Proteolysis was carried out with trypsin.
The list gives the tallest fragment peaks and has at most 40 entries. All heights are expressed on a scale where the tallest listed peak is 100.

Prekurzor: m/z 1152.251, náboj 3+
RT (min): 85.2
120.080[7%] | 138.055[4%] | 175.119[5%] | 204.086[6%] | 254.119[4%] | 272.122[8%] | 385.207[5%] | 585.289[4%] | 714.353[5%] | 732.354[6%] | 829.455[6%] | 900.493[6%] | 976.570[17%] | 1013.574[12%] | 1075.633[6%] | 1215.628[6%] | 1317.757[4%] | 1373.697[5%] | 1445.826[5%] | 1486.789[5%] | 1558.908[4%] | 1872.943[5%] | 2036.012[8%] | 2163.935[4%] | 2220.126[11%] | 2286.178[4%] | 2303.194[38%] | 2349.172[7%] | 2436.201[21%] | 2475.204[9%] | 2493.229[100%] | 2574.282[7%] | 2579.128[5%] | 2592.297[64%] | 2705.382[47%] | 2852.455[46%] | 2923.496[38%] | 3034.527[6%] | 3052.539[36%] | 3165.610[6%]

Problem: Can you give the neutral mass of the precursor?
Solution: The calculation (m/z − 1.00728) × 3 returns 3453.731 Da.

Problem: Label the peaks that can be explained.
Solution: 175.119 -> y1 +R | 829.455 -> y7 | 900.493 -> y8 +A | 1013.574 -> y9 +L | 1215.628 -> y11 +SD | 1373.697 -> y13 +SA | 1486.789 -> y14 +L | 1872.943 -> y17 +RDD | 2036.012 -> y18 +Y | 2220.126 -> y20 +AL | 2349.172 -> y21 +E | 2436.201 -> y22 +S | 2493.229 -> y23 +G | 2592.297 -> y24 +V | 2705.382 -> y25 +L | 2852.455 -> y26 +F | 2923.496 -> y27 +A | 3052.539 -> y28 +E | 3165.610 -> y29 +I | 2475.204 -> y23-H2O | 2574.282 -> y24-H2O | 3034.527 -> y28-H2O | 272.122 -> b3-H2O | 385.207 -> b4-H2O | 585.289 -> b6-H2O | 732.354 -> b7-H2O | 120.080 -> Imm-F

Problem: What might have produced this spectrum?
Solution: {"TSTIEAFLVGSEALYRDDLSASDLANAINEIR": "99%"}

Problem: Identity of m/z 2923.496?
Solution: m/z 2923.496 is assigned as y27, that is, the last 27 residues (AFLVGSEALYRDDLSASDLANAINEIR), charge 1+.

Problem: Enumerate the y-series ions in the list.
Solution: y1, y7, y8, y9, y11, y13, y14, y17, y18, y20, y21, y22, y23, y24, y25, y26, y27, y28 and y29.